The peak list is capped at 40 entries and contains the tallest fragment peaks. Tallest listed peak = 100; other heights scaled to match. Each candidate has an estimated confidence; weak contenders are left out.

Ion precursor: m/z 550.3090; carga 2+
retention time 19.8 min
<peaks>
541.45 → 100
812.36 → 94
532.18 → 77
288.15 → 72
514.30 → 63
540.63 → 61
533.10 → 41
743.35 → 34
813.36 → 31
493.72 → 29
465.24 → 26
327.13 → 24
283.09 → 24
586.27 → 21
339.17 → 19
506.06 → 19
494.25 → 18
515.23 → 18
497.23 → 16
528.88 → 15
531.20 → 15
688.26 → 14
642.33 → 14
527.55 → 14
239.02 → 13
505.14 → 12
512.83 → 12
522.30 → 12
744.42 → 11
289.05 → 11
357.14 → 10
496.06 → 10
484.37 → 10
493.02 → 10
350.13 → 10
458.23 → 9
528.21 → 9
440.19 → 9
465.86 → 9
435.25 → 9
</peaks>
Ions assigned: 288.15 y2 +LR, 642.33 y6, 743.35 y7 +T, 357.14 b3 +ENI, 812.36 b8, 339.17 b3-H2O, 440.19 b4-H2O, 458.23 y4 or b4, 541.45 precursor-H2O^2, 744.42 y7 13C, 813.36 b8 13C
Peptide candidates:
#1 ENITPSGLLR, 55%
#2 something else, 45%
Precursor neutral mass: 1098.603 Da

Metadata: Sample details: organism: Homo sapiens; material: blood serum; extract: polymeric IgA1 fraction. The proteins were cleaved with trypsin. MS used: LTQ Orbitrap Velos. Fragments were measured at unit resolution, so match them within 0.5 m/z.